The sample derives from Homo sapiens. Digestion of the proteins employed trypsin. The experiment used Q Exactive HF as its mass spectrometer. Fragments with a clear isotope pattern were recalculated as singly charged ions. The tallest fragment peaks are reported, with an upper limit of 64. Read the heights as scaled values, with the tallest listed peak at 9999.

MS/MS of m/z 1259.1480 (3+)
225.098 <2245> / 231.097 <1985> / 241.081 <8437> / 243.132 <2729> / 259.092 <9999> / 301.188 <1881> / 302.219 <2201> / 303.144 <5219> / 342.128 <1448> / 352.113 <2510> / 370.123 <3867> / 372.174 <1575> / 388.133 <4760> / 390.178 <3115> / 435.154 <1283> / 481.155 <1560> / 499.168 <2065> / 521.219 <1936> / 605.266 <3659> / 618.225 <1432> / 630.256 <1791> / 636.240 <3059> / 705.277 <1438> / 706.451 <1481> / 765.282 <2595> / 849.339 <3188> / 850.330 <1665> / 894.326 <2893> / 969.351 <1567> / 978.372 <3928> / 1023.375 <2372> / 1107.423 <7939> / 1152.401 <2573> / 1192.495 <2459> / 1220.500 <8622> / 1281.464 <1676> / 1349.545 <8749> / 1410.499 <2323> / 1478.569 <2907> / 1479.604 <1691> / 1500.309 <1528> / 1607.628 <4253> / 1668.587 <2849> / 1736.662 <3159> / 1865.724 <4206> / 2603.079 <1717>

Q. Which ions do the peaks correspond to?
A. y2 +HF 303.14; y3 +S 390.18; y4 +M 521.22; y5 +D 636.24; y6 +E 765.28; y7 +E 894.33; y8 +E 1023.38; y9 +E 1152.40; y10 +E 1281.46; y11 +E 1410.50; y13 +EE 1668.59; b5 605.27; b7 +ED 849.34; b8 +E 978.37; b9 +E 1107.42; b10 +L 1220.50; b11 +E 1349.55; b12 +E 1478.57; b13 +E 1607.63; b14 +E 1736.66; b15 +E 1865.72; y3-H2O 372.17; y5-H2O 618.23; internal SH 225.10; internal EE-CO 231.10; internal EE-H2O 241.08; internal EL 243.13; internal EE 259.09; internal EEE-H2O 370.12; internal EEE 388.13

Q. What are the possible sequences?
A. {"GRFEDEDEELEEEEELEEEEEEEEEDMSHF": "99%"}

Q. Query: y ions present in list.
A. y2, y3, y4, y5, y6, y7, y8, y9, y10, y11 and y13.